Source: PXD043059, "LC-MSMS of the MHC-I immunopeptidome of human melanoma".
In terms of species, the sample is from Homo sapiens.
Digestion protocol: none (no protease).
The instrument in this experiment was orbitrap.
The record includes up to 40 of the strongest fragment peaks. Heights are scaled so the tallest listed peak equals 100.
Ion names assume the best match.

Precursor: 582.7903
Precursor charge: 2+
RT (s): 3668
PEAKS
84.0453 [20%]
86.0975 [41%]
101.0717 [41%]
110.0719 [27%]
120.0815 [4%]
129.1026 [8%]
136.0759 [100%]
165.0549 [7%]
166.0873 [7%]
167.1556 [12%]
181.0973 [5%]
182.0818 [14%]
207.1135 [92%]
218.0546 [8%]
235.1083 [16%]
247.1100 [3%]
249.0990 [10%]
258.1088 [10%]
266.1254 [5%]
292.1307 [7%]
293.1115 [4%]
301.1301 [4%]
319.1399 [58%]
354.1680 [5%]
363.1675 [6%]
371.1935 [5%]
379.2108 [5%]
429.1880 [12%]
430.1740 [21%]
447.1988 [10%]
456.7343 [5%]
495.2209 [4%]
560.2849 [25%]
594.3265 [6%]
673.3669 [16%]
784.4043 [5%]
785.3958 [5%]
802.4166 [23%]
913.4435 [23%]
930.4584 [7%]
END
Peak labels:
182.0818 → y1 +Y
319.1399 → y2 +H
447.1988 → y3 +Q
560.2849 → y4 +L
673.3669 → y5 +L
802.4166 → y6 +E
930.4584 → y7 +Q
235.1083 → b2 +AY
363.1675 → b3 +Q
301.1301 → y2-H2O
429.1880 → y3-H2O
430.1740 → y3-NH3
784.4043 → y6-H2O
785.3958 → y6-NH3
913.4435 → y7-NH3
456.7343 → y7-H2O²⁺
207.1135 → a2
258.1088 → internal-QE
266.1254 → internal-QH
292.1307 → internal-YQ
371.1935 → internal-QEL
379.2108 → internal-LQH
84.0453 → immonium E-H2O
86.0975 → immonium L/I
101.0717 → immonium Q
110.0719 → immonium H
136.0759 → immonium Y
Suggested sequence: AYQELLQHY (0.99)
PTMs: none; Calculated mass: 1163.5611 Da; Precursor mass error: +4.2 ppm; Bond coverage: 7 of 8; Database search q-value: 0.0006; From protein: G2/M phase-specific E3 ubiquitin-protein ligase (G2E3, Q7L622); Protein positions: 222-230; Neutral mass: 1163.566 Da; Order taken from the database: A1-Y2